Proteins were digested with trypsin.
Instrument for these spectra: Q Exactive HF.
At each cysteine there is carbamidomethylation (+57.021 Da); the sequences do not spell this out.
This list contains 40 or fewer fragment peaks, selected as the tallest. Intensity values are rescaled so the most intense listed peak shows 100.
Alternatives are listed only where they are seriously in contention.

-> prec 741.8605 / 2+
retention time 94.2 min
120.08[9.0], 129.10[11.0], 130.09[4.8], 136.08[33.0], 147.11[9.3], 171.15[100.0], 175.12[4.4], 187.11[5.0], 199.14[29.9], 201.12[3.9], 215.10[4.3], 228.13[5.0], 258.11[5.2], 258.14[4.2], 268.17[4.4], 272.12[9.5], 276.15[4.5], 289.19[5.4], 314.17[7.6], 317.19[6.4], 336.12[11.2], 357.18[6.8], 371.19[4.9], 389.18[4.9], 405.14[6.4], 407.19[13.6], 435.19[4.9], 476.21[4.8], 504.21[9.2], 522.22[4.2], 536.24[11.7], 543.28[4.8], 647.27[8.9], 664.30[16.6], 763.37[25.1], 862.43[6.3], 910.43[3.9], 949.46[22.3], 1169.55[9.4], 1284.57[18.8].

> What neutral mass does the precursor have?
1481.706 Da. Working: subtract the proton mass 1.00728 from the m/z, then multiply by 2.

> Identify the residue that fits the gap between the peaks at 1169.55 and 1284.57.
The interval measures 115.02 and matches aspartate (D), residue mass 115.03.

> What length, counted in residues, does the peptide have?
13 amino acid residues.

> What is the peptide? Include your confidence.
VVDGYSVVQEMEK - very high

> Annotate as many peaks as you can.
a(2) = 171.15 | immonium Y = 136.08 | b(2) = 199.14 | y(6) = 763.37 | y(8) = 949.46 | y(11) = 1284.57 | y(5) = 664.30 | y(3) = 407.19 | y(4) = 536.24 | int DGY = 336.12 | y(1)-H2O = 129.10 | int VDG = 272.12 | y(10) = 1169.55 | y(1) = 147.11 | y(5)-NH3 = 647.27 | b(3) = 314.17 | int VQE = 357.18 | y(7) = 862.43 | int QE = 258.11 | int VQ = 228.13 | int SV = 187.11 | y(3)-H2O = 389.18 | b(4) = 371.19 | int VDGY = 435.19 | y(1)-NH3 = 130.09 | y(2) = 276.15 | int VD = 215.10 | y(2)-H2O = 258.14

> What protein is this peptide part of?
Peptidyl-prolyl cis-trans isomerase (CYP11, A0A0R0ETG1), residues 140 to 152 (other genes whose proteins hold it: 1).

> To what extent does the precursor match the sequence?
The calculated m/z is 741.8609, so the error is -0.5 ppm.